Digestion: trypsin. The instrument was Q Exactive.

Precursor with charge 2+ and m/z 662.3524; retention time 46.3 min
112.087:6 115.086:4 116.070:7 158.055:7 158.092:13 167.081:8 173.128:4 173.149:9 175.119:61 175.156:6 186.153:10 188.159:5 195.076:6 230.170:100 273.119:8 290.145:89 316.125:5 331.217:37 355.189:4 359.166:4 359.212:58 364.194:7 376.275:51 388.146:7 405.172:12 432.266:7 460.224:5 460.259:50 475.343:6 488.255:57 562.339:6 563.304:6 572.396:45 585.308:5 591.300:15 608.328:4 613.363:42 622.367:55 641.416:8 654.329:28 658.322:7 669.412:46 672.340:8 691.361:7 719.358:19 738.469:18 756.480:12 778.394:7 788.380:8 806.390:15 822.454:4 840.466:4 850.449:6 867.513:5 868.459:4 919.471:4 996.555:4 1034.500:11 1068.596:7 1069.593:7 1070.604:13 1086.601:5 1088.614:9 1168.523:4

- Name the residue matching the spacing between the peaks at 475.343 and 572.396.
  A gap of 97.053 fits proline (P), residue mass 97.053.

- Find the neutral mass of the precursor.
  That works out to 1322.690 Da: (m/z − 1.00728) × 2.

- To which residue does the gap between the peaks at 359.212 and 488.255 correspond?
  gap=129.043; residue=glutamate (E); residue mass=129.043

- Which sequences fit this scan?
    [TMT6plex]-EEPS[Phospho]PVK[TMT6plex], probability 0.99

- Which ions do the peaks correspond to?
  376.275 -> y1 | 475.343 -> y2 | 572.396 -> y3 | 359.212 -> b1 | 488.255 -> b2 | 585.308 -> b3 | 641.416 -> y4-H3PO4 | 738.469 -> y5-H3PO4 | 867.513 -> y6-H3PO4 | 654.329 -> b4-H3PO4 | 850.449 -> b6-H3PO4 | 331.217 -> a1 | 460.259 -> a2 | 613.363 -> precursor-H3PO4 2+ | 230.170 -> intact tag

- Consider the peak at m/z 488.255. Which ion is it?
  mz=488.255; ion=b2; description=the first 2 residues (EE), charge 1+

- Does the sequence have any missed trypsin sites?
  The peptide contains none.